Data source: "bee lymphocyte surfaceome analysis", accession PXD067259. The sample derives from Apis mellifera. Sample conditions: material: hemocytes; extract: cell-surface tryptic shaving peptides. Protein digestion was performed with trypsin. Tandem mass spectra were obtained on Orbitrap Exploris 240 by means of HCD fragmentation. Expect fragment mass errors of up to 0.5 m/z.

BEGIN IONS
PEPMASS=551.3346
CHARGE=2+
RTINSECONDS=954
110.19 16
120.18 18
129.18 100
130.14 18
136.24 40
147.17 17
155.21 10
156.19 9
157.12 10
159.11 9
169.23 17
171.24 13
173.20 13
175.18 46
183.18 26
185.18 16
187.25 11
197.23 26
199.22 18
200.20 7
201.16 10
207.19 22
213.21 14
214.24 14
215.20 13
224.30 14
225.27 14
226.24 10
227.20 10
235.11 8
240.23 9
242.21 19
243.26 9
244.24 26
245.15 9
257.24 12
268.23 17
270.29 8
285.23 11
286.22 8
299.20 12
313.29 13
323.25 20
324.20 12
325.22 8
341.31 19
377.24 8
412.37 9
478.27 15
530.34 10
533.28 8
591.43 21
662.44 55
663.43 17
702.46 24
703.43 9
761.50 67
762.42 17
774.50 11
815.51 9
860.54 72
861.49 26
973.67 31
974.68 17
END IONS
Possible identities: {"KLVVAITSDR": "firm, 99%"}
Modifications: none; Calculated mass: 1100.6554 Da; Intensity explained: 41%; Bonds covered: 8 of 9; Species: Apis mellifera; Measured neutral mass: 1100.655 Da; Stretches of unproven order: S8-D9
Assigned peaks: y1 (175.18), a2 (214.24), b2-H2O (224.30), b2-NH3 (225.27), b2 (242.21), a3 (313.29), b3 (341.31), y3 (377.24), a4 (412.37), y4 (478.27), y5 (591.43), y6 (662.44), y6+i (663.43), y7 (761.50), y7+i (762.42), y8 (860.54), y8+i (861.49), y9 (973.67), y9+i (974.68)